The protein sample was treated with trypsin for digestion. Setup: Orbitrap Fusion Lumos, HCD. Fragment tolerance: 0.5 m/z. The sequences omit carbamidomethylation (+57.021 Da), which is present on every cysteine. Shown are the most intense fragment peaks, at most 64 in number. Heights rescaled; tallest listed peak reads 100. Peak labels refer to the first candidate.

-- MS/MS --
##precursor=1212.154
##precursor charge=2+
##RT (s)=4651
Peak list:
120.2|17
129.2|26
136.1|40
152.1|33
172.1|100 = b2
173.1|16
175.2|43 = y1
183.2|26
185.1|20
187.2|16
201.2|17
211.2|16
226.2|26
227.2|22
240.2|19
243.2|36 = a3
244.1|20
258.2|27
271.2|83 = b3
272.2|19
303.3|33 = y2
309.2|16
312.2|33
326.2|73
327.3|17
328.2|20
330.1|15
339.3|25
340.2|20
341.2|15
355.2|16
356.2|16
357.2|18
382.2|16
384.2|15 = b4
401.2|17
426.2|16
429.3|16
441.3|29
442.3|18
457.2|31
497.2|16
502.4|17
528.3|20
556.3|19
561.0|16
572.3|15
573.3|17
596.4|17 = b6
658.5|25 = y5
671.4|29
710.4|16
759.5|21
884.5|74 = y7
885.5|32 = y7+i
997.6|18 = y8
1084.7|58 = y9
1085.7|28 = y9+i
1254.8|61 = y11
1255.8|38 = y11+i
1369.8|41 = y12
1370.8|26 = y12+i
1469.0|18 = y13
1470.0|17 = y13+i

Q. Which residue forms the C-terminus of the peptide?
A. Arginine, i.e. R.

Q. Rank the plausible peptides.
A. GNVIDPLDMVDGISLPELLEKR, probability 90%

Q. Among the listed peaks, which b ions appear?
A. b2, b3, b4 and b6.

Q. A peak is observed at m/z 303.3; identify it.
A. That's y2 at m/z 303.3, in other words the last 2 residues (KR), charge 1+.

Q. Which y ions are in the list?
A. y1, y2, y5, y7, y8, y9, y11, y12 and y13.

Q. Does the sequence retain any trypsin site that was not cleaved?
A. Yes, 1; the enzyme did not cut after K21.